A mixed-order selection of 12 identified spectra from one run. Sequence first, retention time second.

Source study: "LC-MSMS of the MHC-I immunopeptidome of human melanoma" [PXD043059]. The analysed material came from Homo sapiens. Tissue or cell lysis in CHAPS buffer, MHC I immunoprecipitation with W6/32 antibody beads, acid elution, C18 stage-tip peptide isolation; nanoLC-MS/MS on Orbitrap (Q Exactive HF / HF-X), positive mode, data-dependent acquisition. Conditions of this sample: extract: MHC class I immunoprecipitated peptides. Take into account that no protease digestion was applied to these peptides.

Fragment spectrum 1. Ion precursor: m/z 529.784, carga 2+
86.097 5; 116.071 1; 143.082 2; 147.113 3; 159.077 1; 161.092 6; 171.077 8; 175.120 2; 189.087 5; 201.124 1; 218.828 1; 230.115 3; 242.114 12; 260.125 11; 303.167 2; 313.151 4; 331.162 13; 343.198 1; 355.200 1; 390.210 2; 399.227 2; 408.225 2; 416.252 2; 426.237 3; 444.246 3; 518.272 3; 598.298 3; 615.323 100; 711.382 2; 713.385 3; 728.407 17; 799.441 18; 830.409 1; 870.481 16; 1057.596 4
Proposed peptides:
* TSAALPQSQR | near certain
Annotation:
86.097 → L/I immonium
143.082 → int(AA)
159.077 → int(SA)
161.092 → a2
171.077 → b2-H2O
175.120 → y1
189.087 → b2
230.115 → int(SAA)
242.114 → b3-H2O
260.125 → b3
303.167 → a4
313.151 → b4-H2O
331.162 → b4
343.198 → int(SAAL)
390.210 → y3
416.252 → a5
426.237 → b5-H2O
444.246 → b5
518.272 → y4
598.298 → y5-NH3
615.323 → y5
711.382 → y6-NH3
728.407 → y6
799.441 → y7
870.481 → y8
RT (min): 28.1

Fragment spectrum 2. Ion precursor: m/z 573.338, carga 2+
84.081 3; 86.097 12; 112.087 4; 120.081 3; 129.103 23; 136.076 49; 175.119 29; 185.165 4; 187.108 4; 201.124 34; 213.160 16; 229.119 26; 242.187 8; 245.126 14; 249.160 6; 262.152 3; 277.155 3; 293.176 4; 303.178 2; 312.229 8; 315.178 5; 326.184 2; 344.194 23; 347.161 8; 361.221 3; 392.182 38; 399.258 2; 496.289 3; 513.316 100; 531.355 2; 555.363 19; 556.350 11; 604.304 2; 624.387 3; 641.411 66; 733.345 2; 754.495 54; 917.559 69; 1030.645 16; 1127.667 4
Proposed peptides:
* DLYLKPIQR | near certain
Annotation:
84.081 → K-NH3 immonium
86.097 → L/I immonium
112.087 → R-NH3 immonium
136.076 → Y immonium
175.119 → y1
201.124 → a2
229.119 → b2
242.187 → int(LK)
249.160 → int(LY-CO)
277.155 → int(LY)
303.178 → y2
392.182 → b3
496.289 → y4-NH3
513.316 → y4
624.387 → y5-NH3
641.411 → y5
754.495 → y6
917.559 → y7
1030.645 → y8
RT (min): 54.7

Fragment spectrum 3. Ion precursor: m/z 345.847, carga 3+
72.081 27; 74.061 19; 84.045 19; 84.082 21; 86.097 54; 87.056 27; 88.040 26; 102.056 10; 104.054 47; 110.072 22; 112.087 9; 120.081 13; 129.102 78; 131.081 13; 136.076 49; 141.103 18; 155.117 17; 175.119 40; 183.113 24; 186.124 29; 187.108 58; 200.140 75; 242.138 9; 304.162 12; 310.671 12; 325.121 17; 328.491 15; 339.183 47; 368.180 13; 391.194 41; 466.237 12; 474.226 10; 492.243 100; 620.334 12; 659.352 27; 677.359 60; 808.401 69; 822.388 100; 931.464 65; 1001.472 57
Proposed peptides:
* NLMGKTSER | near certain
Annotation:
74.061 → T immonium
84.045 → E-H2O immonium
84.082 → K-NH3 immonium
86.097 → L/I immonium
87.056 → a1
102.056 → E immonium
104.054 → M immonium
112.087 → R-NH3 immonium
175.119 → y1
186.124 → int(GK)
200.140 → a2
304.162 → y2
310.671 → y5++
339.183 → y6++
391.194 → y3
474.226 → y4-H2O
492.243 → y4
620.334 → y5
659.352 → y6-H2O
677.359 → y6
808.401 → y7
RT (min): 22.1

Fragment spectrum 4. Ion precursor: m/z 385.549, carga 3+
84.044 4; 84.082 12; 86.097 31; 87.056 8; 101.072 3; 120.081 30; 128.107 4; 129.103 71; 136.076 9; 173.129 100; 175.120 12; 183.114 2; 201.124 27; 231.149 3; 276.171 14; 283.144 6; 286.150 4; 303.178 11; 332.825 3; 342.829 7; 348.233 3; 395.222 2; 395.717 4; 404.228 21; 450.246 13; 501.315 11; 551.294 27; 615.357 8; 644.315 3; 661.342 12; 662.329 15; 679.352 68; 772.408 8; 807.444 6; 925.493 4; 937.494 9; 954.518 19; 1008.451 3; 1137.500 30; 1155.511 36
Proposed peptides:
* SLFKQTFQR | near certain
Annotation:
84.044 → Q-NH3 immonium
84.082 → K-NH3 immonium
86.097 → L/I immonium
101.072 → Q immonium
120.081 → F immonium
173.129 → a2
175.120 → y1
183.114 → b2-H2O
201.124 → b2
276.171 → int(FK)
286.150 → y2-NH3
303.178 → y2
395.222 → y6-H2O++
395.717 → y6-NH3++
404.228 → y6++
450.246 → y3
551.294 → y4
661.342 → y5-H2O
662.329 → y5-NH3
679.352 → y5
807.444 → y6
937.494 → y7-NH3
954.518 → y7
RT (min): 47.7

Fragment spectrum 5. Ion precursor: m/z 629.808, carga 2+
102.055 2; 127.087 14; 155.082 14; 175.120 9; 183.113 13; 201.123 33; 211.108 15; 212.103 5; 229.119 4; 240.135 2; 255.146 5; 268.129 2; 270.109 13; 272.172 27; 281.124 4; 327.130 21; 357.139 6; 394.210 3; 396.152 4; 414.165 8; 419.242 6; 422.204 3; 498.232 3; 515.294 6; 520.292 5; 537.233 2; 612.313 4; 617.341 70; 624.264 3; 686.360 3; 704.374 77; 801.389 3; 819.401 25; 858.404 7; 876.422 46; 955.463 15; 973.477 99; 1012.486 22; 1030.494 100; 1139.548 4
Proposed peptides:
* EVGPGDSPTFPR | near certain
Annotation:
102.055 → a1
127.087 → int(GP-CO)
155.082 → int(GP)
175.120 → y1
201.123 → a2
211.108 → b2-H2O
212.103 → int(GPG)
229.119 → b2
255.146 → y2-NH3
268.129 → b3-H2O
270.109 → int(PGD)
272.172 → y2
327.130 → int(GPGD)
357.139 → int(PGDS)
419.242 → y3
422.204 → b5-H2O
520.292 → y4
537.233 → b6-H2O
617.341 → y5
624.264 → b7-H2O
686.360 → y6-H2O
704.374 → y6
801.389 → y7-H2O
819.401 → y7
858.404 → y8-H2O
876.422 → y8
955.463 → y9-H2O
973.477 → y9
1012.486 → y10-H2O
1030.494 → y10
RT (min): 51.7

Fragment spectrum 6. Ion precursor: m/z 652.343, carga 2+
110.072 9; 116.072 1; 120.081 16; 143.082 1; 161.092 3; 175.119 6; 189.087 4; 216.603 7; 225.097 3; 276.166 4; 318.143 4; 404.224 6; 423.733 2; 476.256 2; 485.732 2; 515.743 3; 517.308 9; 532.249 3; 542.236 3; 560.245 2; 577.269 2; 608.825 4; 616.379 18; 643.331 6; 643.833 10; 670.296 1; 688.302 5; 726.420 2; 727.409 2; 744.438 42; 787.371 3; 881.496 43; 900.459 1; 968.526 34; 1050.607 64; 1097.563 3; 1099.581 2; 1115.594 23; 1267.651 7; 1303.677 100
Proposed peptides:
* STFSHQVLQTR | near certain
Annotation:
110.072 → H immonium
120.081 → F immonium
161.092 → a2
175.119 → y1
189.087 → b2
225.097 → int(SH)
276.166 → y2
318.143 → b3-H2O
404.224 → y3
476.256 → y8-NH3++
517.308 → y4
532.249 → a5
542.236 → b5-H2O
560.245 → b5
608.825 → y10++
616.379 → y5
643.331 → parent-H2O++
643.833 → parent-NH3++
670.296 → b6-H2O
688.302 → b6
726.420 → y6-H2O
727.409 → y6-NH3
744.438 → y6
787.371 → b7
881.496 → y7
900.459 → b8
968.526 → y8
1115.594 → y9
1303.677 → parent
RT (min): 39.3

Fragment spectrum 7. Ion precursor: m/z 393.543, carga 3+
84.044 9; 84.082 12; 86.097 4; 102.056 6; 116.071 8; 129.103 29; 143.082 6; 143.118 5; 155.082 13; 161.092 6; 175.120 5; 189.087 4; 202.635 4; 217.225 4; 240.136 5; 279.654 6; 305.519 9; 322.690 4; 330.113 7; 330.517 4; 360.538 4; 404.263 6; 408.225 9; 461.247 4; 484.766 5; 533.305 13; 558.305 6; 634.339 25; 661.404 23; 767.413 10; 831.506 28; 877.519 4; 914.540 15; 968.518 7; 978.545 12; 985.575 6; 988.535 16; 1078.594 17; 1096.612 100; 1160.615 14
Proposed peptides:
* EAM[Oxidation]GIKETRK | very likely
Annotation:
84.044 → E-H2O immonium
84.082 → K-NH3 immonium
86.097 → L/I immonium
102.056 → a1
129.103 → y1-H2O
202.635 → y3++
322.690 → y5-NH3++
330.113 → b3-H2O
404.263 → y3
533.305 → y4
661.404 → y5
831.506 → y7
914.540 → y8-CH4SO
968.518 → b9-CH4SO
978.545 → y8
985.575 → y9-CH4SO
RT (min): 13.4

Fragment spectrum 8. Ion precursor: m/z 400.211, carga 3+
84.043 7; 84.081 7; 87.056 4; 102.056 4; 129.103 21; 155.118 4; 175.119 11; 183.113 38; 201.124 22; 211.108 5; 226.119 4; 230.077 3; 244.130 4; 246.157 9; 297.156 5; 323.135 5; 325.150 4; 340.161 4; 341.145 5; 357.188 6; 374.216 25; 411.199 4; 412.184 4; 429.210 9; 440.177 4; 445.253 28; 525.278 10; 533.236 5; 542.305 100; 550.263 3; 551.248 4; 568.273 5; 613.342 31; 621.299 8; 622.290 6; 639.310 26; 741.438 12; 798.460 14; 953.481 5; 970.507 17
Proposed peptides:
* EVNDKAPAQAR | near certain
Annotation:
84.081 → K-NH3 immonium
87.056 → N immonium
102.056 → a1
175.119 → y1
201.124 → a2
211.108 → b2-H2O
230.077 → int(ND)
244.130 → int(DK)
246.157 → y2
297.156 → int(PAQ)
325.150 → b3-H2O
357.188 → y3-NH3
374.216 → y3
429.210 → int(NDKA)
440.177 → b4-H2O
445.253 → y4
525.278 → y5-NH3
542.305 → y5
568.273 → b5-H2O
613.342 → y6
639.310 → b6-H2O
741.438 → y7
970.507 → y9
RT (min): 18.0

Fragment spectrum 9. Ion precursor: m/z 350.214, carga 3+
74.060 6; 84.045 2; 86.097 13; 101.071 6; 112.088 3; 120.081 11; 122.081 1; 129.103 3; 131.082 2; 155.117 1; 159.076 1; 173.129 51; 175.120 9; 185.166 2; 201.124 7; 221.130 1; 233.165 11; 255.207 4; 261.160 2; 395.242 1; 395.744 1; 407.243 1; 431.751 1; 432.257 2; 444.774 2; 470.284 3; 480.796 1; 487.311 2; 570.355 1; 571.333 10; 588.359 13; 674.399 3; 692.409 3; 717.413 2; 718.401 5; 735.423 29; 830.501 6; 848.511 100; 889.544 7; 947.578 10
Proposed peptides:
* TVLFTGVRR | near certain
Annotation:
74.060 → a1
86.097 → L/I immonium
112.088 → R-NH3 immonium
120.081 → F immonium
131.082 → int(TG-CO)
159.076 → int(TG)
173.129 → a2
175.120 → y1
201.124 → b2
233.165 → int(LF-CO)
261.160 → int(LF)
470.284 → y4-NH3
487.311 → y4
571.333 → y5-NH3
588.359 → y5
717.413 → y6-H2O
735.423 → y6
830.501 → y7-H2O
848.511 → y7
947.578 → y8
RT (min): 48.2

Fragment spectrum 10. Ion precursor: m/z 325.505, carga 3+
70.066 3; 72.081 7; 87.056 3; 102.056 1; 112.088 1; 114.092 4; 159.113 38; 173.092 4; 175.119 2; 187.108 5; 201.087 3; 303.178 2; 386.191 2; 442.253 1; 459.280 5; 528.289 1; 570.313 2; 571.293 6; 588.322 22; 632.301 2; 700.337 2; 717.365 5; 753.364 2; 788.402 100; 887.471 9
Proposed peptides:
* SVAEERAGR | near certain
Annotation:
72.081 → V immonium
102.056 → E immonium
112.088 → R-NH3 immonium
159.113 → a2
173.092 → int(AE-CO)
175.119 → y1
187.108 → b2
201.087 → int(AE)
303.178 → y3
386.191 → y7-NH3++
442.253 → y4-NH3
459.280 → y4
570.313 → y5-H2O
571.293 → y5-NH3
588.322 → y5
700.337 → y6-NH3
717.365 → y6
788.402 → y7
887.471 → y8
RT (min): 14.7

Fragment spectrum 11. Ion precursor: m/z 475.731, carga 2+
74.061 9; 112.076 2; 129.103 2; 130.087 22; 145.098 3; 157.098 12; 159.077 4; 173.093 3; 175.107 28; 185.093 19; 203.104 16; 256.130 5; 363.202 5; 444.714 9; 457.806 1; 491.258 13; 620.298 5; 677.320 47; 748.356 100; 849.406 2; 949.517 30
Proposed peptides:
* TTAGEQSTR | near certain
Annotation:
74.061 → a1
145.098 → int(TA-CO)
173.093 → int(TA)
175.107 → a2
185.093 → b2-H2O
203.104 → b2
256.130 → b3-H2O
363.202 → y3
491.258 → y4
620.298 → y5
677.320 → y6
748.356 → y7
849.406 → y8
RT (min): 8.1

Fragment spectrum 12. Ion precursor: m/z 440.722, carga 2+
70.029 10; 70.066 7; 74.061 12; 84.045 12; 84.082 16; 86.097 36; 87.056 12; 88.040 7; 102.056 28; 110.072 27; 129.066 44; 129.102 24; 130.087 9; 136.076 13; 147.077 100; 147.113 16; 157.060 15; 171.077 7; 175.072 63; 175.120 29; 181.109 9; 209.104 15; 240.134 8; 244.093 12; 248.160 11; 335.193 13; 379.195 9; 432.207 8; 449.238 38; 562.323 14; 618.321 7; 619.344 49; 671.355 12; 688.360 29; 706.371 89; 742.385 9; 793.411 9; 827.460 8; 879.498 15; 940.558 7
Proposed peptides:
* SSSGINSTK | near certain
Annotation:
74.061 → T immonium
84.082 → K-NH3 immonium
86.097 → L/I immonium
87.056 → N immonium
129.102 → y1-H2O
130.087 → y1-NH3
147.077 → a2
147.113 → y1
157.060 → b2-H2O
175.072 → b2
244.093 → b3-H2O
248.160 → y2
335.193 → y3
432.207 → b5
449.238 → y4
562.323 → y5
619.344 → y6
688.360 → y7-H2O
706.371 → y7
793.411 → y8
RT (min): 12.1